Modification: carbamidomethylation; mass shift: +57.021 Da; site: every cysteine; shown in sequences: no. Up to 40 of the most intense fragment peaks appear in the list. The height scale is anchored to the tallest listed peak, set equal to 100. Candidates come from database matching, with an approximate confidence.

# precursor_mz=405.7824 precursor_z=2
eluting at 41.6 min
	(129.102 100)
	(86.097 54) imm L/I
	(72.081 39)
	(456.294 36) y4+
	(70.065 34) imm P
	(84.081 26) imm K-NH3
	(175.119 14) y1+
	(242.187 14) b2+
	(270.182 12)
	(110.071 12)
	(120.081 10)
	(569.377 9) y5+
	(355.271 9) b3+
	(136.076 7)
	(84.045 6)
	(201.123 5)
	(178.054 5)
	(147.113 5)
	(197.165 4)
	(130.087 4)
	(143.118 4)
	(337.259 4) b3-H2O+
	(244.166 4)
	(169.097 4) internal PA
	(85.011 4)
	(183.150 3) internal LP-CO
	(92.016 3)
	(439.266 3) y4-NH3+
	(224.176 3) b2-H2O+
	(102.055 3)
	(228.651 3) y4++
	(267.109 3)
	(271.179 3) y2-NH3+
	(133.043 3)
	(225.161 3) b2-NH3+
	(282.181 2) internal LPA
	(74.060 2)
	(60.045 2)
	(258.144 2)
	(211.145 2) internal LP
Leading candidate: LKLPAIR (prob. 90%)
Modified residues: none
Calculated mass: 809.5487 Da
Matched intensity: 49%
Bonds covered: 3 of 6
Protein match: 60S ribosomal protein L18a (BN1205_072060, B9PLQ2)
Position in protein: 154-160
Organism: Toxoplasma gondii
Neutral mass: 809.550 Da

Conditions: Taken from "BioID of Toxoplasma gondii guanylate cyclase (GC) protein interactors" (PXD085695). Taxon: Toxoplasma gondii RH. Recorded for this sample: strain: RH; material: tachyzoites (purified from human foreskin fibroblasts); treatment: biotin 160 µM; time: 18 h; medium: D10 medium on human foreskin fibroblasts; extract: streptavidin pull-down of biotinylated proteins, on-bead trypsin digest. Digestion enzyme: trypsin. Spectra were acquired on Q Exactive.